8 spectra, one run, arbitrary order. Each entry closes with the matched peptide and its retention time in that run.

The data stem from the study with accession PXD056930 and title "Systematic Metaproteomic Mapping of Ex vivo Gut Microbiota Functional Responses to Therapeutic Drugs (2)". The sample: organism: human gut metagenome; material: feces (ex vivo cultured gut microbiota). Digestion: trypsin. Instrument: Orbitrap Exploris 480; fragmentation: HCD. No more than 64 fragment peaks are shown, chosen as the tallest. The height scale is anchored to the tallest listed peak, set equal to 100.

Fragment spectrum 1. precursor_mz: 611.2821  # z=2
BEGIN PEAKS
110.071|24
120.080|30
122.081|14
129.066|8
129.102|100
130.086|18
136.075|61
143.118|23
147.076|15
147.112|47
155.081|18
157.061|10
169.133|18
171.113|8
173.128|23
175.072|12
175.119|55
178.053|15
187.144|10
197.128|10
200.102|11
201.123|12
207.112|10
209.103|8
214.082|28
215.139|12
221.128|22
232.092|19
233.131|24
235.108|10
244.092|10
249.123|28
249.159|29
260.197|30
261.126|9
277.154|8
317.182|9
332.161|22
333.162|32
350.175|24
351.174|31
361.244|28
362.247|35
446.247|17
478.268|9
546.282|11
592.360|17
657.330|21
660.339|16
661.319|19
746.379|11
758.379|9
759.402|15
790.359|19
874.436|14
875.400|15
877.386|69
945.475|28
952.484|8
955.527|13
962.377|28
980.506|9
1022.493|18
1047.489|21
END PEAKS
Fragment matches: 175.12 = y1 | 546.28 = y4 | 661.32 = y5 | 790.36 = y6 | 877.39 = y7 | 1047.49 = y9 | 175.07 = b2 | 232.09 = b3 | 157.06 = b2-H2O | 214.08 = b3-H2O | 147.08 = a2
Proposed sequence: SSGLSEDEIER
Conf.: 0.99
tR = 19.5 min

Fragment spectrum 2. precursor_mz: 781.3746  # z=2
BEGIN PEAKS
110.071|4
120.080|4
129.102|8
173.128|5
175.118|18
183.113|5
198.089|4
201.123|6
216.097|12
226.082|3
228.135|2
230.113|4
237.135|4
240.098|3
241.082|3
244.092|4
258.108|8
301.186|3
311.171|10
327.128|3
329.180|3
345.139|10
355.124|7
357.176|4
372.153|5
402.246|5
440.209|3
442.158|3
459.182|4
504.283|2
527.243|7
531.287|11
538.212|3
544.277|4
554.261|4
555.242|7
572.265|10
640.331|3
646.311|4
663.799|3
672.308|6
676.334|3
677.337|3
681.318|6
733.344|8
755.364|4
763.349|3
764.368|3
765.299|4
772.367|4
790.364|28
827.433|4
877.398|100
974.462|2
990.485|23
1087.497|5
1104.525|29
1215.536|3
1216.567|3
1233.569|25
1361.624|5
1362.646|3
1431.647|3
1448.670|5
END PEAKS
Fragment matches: 175.12 = y1 | 402.25 = y3 | 531.29 = y4 | 646.31 = y5 | 733.34 = y6 | 790.36 = y7 | 877.40 = y8 | 990.49 = y9 | 1104.53 = y10 | 1233.57 = y11 | 1361.62 = y12 | 681.32 = y12^2+ | 1448.67 = y13 | 201.12 = b2 | 329.18 = b3 | 572.27 = b5 | 1087.50 = y10-NH3 | 672.31 = y12-H2O^2+ | 1431.65 = y13-NH3 | 183.11 = b2-H2O | 311.17 = b3-H2O | 440.21 = b4-H2O | 554.26 = b5-H2O | 555.24 = b5-NH3 | 755.36 = b7-NH3 | 173.13 = a2 | 301.19 = a3 | 772.37 = prec-H2O^2+ | 198.09 = int. SQ-H2O | 216.10 = int. SQ | 226.08 = int. EN-H2O | 228.14 = int. NI | 230.11 = int. QE-CO | 240.10 = int. QE-H2O | 244.09 = int. EN | 258.11 = int. QE | 327.13 = int. SQE-H2O | 345.14 = int. SQE | 357.18 = int. ENI | 372.15 = int. QEN | 459.18 = int. SQEN
Proposed sequence: ISQENISGSDEQVR
Conf.: 0.99
tR = 17.6 min

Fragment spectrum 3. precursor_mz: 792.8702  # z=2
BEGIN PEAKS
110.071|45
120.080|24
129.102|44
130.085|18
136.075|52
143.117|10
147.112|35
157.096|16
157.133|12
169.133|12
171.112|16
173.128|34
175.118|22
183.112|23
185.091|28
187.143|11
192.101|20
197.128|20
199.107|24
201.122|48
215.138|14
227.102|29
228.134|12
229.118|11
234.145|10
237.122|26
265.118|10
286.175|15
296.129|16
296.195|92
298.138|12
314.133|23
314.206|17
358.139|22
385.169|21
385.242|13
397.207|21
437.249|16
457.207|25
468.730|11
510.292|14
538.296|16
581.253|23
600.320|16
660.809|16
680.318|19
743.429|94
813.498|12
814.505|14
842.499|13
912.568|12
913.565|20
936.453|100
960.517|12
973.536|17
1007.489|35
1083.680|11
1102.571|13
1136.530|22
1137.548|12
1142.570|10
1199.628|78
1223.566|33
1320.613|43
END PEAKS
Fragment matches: 175.12 = y1 | 538.30 = y4 | 936.45 = y7 | 468.73 = y7^2+ | 1007.49 = y8 | 1136.53 = y9 | 1223.57 = y10 | 1320.61 = y11 | 660.81 = y11^2+ | 265.12 = b2 | 237.12 = a2 | 298.14 = int. EAP | 314.13 = int. PSE | 385.17 = int. PSEA | 136.08 = imm. Y
Proposed sequence: YTPSEAPWDLYSR
Conf.: 0.99
tR = 40.3 min

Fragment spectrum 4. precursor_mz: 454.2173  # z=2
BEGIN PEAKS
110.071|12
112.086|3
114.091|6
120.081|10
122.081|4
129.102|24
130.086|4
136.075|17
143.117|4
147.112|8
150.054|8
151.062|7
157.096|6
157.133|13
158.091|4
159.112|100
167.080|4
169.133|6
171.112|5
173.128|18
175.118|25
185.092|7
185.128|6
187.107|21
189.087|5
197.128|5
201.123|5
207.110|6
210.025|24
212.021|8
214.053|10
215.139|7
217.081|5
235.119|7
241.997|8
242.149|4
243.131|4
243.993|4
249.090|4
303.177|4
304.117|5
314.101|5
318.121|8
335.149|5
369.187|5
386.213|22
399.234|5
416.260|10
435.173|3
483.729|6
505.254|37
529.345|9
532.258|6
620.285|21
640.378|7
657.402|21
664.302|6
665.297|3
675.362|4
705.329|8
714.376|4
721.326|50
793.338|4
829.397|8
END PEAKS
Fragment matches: 175.12 = y1 | 335.15 = y2 | 505.25 = y4 | 620.29 = y5 | 721.33 = y6 | 187.11 = b2 | 158.09 = y1-NH3 | 318.12 = y2-NH3 | 159.11 = a2 | 112.09 = imm. R-NH3
Proposed sequence: SVTDGIC[+57.0215]R
Conf.: 0.99
tR = 14.0 min

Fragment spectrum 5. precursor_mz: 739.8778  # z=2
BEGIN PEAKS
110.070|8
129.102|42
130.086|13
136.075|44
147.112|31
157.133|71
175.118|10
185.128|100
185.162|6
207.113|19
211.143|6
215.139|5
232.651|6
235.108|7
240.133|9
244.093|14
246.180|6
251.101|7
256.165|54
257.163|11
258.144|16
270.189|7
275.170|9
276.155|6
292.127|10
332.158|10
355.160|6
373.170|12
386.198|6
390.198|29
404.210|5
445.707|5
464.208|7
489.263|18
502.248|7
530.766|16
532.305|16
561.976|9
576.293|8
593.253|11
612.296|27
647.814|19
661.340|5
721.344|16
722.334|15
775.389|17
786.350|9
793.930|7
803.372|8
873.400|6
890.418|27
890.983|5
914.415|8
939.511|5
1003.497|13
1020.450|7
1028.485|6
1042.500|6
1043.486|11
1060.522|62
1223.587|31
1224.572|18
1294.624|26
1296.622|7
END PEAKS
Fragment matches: 147.11 = y1 | 275.17 = y2 | 404.21 = y3 | 532.31 = y4 | 661.34 = y5 | 775.39 = y6 | 890.42 = y7 | 445.71 = y7^2+ | 1003.50 = y8 | 502.25 = y8^2+ | 1060.52 = y9 | 530.77 = y9^2+ | 1223.59 = y10 | 612.30 = y10^2+ | 1294.62 = y11 | 647.81 = y11^2+ | 185.13 = b2 | 256.17 = b3 | 129.10 = y1-H2O | 130.09 = y1-NH3 | 258.14 = y2-NH3 | 386.20 = y3-H2O | 873.40 = y7-NH3 | 1042.50 = y9-H2O | 1043.49 = y9-NH3 | 157.13 = a2 | 207.11 = int. AY-CO | 235.11 = int. AY | 244.09 = int. NE | 292.13 = int. AYG | 136.08 = imm. Y
Proposed sequence: ALAYGLDNEKEQK
Conf.: 0.99
tR = 19.6 min

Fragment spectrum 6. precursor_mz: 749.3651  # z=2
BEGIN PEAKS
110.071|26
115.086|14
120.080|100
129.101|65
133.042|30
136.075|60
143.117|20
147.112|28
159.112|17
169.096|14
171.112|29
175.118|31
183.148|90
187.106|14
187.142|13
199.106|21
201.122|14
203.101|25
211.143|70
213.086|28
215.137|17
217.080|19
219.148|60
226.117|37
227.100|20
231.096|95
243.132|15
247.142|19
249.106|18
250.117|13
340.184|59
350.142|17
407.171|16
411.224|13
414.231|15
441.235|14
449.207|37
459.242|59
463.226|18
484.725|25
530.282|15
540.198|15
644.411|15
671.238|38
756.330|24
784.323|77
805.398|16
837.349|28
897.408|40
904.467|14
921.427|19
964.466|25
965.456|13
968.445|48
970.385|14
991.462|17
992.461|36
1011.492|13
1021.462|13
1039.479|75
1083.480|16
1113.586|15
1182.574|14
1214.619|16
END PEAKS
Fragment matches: 249.11 = y2 | 459.24 = y4 | 530.28 = y5 | 540.20 = b5 | 671.24 = b6 | 784.32 = b7 | 897.41 = b8 | 449.21 = b8^2+ | 968.45 = b9 | 484.73 = b9^2+ | 1039.48 = b10 | 231.10 = y2-H2O | 441.24 = y4-H2O | 1021.46 = b10-H2O | 756.33 = a7 | 340.18 = int. PIE | 110.07 = imm. H
Proposed sequence: HGETDMIIAAPIET
Conf.: 0.99
tR = 36.5 min

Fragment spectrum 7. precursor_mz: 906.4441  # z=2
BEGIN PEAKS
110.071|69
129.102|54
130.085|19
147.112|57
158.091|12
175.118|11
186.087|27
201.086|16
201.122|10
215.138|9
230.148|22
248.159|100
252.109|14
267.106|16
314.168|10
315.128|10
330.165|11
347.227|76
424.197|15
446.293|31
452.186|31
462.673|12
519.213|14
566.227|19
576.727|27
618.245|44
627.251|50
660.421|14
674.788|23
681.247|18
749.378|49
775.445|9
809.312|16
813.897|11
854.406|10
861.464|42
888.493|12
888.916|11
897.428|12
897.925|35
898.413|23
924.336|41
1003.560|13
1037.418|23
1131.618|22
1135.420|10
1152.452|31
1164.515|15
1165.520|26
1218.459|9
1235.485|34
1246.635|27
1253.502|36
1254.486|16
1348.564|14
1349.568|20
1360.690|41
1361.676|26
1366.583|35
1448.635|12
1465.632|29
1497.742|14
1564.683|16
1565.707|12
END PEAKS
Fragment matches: 147.11 = y1 | 248.16 = y2 | 347.23 = y3 | 446.29 = y4 | 660.42 = y6 | 775.45 = y7 | 1003.56 = y9 | 1131.62 = y11 | 1246.64 = y12 | 1360.69 = y13 | 1497.74 = y14 | 749.38 = y14^2+ | 813.90 = y15^2+ | 186.09 = b2 | 315.13 = b3 | 452.19 = b4 | 566.23 = b5 | 681.25 = b6 | 809.31 = b8 | 924.34 = b9 | 462.67 = b9^2+ | 1037.42 = b10 | 519.21 = b10^2+ | 1152.45 = b11 | 576.73 = b11^2+ | 1253.50 = b12 | 627.25 = b12^2+ | 1366.58 = b13 | 1465.63 = b14 | 129.10 = y1-H2O | 130.09 = y1-NH3 | 230.15 = y2-H2O | 1135.42 = b11-NH3 | 1235.49 = b12-H2O | 618.25 = b12-H2O^2+ | 1348.56 = b13-H2O | 674.79 = b13-H2O^2+ | 1448.64 = b14-NH3 | 158.09 = a2 | 897.43 = prec-H2O^2+ | 897.93 = prec-NH3^2+ | 201.09 = int. AE | 201.12 = int. VT | 215.14 = int. TL | 252.11 = int. HN | 267.11 = int. EH | 330.17 = int. IDT | 110.07 = imm. H | 1349.57 = b13-H2O M+1
Proposed sequence: NAEHNDGADIDTLVVTK
Conf.: 0.99
tR = 27.0 min

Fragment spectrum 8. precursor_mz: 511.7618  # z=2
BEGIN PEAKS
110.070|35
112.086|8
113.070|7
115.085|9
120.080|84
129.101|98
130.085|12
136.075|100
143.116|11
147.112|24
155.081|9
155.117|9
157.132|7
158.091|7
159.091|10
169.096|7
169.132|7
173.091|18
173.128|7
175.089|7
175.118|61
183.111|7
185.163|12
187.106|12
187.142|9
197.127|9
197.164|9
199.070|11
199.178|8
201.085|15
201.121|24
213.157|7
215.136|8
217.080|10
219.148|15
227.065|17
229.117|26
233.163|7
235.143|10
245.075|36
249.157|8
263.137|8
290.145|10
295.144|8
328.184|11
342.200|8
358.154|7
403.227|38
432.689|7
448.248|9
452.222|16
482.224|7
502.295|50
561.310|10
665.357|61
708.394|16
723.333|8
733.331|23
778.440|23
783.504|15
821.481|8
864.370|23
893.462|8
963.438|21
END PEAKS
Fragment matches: 175.12 = y1 | 290.15 = y2 | 403.23 = y3 | 502.30 = y4 | 665.36 = y5 | 778.44 = y6 | 893.46 = y7 | 245.08 = b2 | 358.15 = b3 | 158.09 = y1-NH3 | 227.07 = b2-H2O | 217.08 = a2 | 328.18 = int. VLD | 112.09 = imm. R-NH3 | 136.08 = imm. Y
Proposed sequence: EDIYVLDR
Conf.: 0.99
tR = 29.3 min